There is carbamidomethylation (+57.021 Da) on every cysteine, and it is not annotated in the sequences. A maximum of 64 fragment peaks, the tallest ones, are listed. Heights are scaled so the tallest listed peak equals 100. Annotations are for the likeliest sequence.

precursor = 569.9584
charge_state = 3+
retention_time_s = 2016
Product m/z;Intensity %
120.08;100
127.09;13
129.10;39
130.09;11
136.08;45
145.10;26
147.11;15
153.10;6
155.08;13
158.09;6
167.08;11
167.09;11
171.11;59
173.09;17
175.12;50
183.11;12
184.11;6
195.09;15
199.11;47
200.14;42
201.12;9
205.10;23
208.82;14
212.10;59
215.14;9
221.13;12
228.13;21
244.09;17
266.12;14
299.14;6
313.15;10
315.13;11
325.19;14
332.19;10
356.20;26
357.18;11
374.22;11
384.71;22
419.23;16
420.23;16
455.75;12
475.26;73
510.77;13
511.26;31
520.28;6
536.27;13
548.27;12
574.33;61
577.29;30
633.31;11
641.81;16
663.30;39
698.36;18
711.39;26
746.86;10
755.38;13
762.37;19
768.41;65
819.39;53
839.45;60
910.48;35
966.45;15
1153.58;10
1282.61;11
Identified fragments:
y1 +R	175.12
y3 +QA	374.22
y4 +T	475.26
y5 +V	574.33
y6 +H	711.39
y6(2+)	356.20
y7 +G	768.41
y7(2+)	384.71
y8 +A	839.45
y8(2+)	420.23
y9 +A	910.48
y9(2+)	455.75
y11 +DQ	1153.58
y11(2+)	577.29
y12 +E	1282.61
y12(2+)	641.81
y13(2+) +L	698.36
y14(2+) +N	755.38
y15(3+) +P	536.27
b2 +TP	199.11
b3 +N	313.15
y1-17	158.09
y10-18(2+)	510.77
y10-17(2+)	511.26
y12-17(2+)	633.31
y14-17(2+)	746.86
a2	171.11
GH-28 internal	167.09
VT-18 internal	183.11
PN-28 internal	184.11
GH internal	195.09
NL-28 internal	200.14
VT internal	201.12
PN internal	212.10
NL internal	228.13
DQ internal	244.09
AGH internal	266.12
DQA internal	315.13
PNL internal	325.19
NLE internal	357.18
Sequence: TPNLEDQAAGHVTQAR 0.99
Elemental formula: C70H114N24O26; Monoisotopic mass: 1706.8336 Da; Bonds covered: 13 of 15; Observed mass: 1706.853 Da; Termini: one end was not made by the enzyme; Residues whose order the peaks leave open: D6-Q7, Q14-A15

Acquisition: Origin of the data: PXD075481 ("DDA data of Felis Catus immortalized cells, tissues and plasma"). Sample origin: Felis catus. Resource study building a PeptideAtlas of the domestic cat proteome from immortalized feline cell lines, several tissues and serum using DDA proteomics. Tissues come from a single healthy cat, acquired as technical replicate runs; the aim is identification coverage, not comparison between groups. Sample details: material: brain tissue; health: healthy. The digest was prepared with trypsin. Instrument used: Q Exactive HF. Fragmentation used: HCD.